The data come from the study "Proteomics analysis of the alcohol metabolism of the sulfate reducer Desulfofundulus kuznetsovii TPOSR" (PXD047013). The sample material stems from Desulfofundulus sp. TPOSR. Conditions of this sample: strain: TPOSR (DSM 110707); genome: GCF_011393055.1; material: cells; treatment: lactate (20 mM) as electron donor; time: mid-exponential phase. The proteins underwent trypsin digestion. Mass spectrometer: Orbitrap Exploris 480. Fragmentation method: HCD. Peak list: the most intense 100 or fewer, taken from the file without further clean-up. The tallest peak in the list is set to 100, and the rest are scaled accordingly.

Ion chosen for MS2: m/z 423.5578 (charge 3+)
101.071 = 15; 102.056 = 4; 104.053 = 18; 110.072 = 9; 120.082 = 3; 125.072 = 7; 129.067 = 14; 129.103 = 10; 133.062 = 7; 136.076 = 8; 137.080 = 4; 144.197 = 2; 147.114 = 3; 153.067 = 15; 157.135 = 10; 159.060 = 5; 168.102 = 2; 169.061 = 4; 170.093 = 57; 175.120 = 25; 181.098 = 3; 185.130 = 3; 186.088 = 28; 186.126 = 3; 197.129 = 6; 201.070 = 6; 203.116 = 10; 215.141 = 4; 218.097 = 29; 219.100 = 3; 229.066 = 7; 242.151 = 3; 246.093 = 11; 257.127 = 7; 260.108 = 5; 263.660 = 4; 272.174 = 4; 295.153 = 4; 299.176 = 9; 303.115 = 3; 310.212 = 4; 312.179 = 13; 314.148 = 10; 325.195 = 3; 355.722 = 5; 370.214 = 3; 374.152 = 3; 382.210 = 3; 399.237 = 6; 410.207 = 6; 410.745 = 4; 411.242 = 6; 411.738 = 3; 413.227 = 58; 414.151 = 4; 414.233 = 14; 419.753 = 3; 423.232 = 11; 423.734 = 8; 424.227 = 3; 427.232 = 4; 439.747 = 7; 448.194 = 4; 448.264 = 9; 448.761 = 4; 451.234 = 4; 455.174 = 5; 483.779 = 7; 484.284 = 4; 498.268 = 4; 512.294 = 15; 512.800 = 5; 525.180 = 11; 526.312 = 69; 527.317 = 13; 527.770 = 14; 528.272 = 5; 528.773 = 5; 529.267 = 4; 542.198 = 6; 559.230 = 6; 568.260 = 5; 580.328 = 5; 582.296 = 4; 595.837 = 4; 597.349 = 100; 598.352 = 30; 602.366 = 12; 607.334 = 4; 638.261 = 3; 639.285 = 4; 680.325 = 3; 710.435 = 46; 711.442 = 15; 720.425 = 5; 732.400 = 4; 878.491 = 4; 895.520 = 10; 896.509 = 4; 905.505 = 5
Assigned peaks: immonium Q (101.071), immonium M (104.053), immonium H (110.072), internal GA (129.067), internal IA-CO (157.135), y1 (175.120), internal IA (185.130), internal GQ (186.088), internal IT-H2O (197.129), internal IT (215.141), a2 (218.097), a2 M+1 (219.100), b2-NH3 (229.066), internal QI (242.151), b2 (246.093), internal AGQ (257.127), internal MGA (260.108), y4++ (263.660), y2-NH3 (295.153), y5++ (299.176), b3 (303.115), y2 (312.179), internal GAGQ (314.148), y6++ (355.722), internal AGQI (370.214), b4 (374.152), y7-H2O++ (410.745), y7-NH3++ (411.242), y3 (413.227), b5-NH3 (414.151), y3 M+1 (414.233), y7++ (419.753), y8-NH3++ (439.747), y8++ (448.264), y8++ M+1 (448.761), y9++ (483.779), y9++ M+1 (484.284), y10++ (512.294), y10++ M+1 (512.800), y4 (526.312), y4 M+1 (527.317), b6-NH3 (542.198), b6 (559.230), y5-NH3 (580.328), y5 (597.349), y5 M+1 (598.352), y6 (710.435), y6 M+1 (711.442), y8-NH3 (878.491), y8 (895.520)
Interpretation: NMGAGQIAITHR - 99%
Elemental formula: C52H89N19O16S
Calculated monoisotopic mass: 1267.6455 Da
Error: +4.7 ppm
Source protein: 3-oxoacyl-[acyl-carrier-protein] synthase 2 (SAMN02745219_01232, A0A1M6EKQ5)
Position in protein: 140-151
Termini: one end was not made by the enzyme
Order not shown by the fragments: N1-M2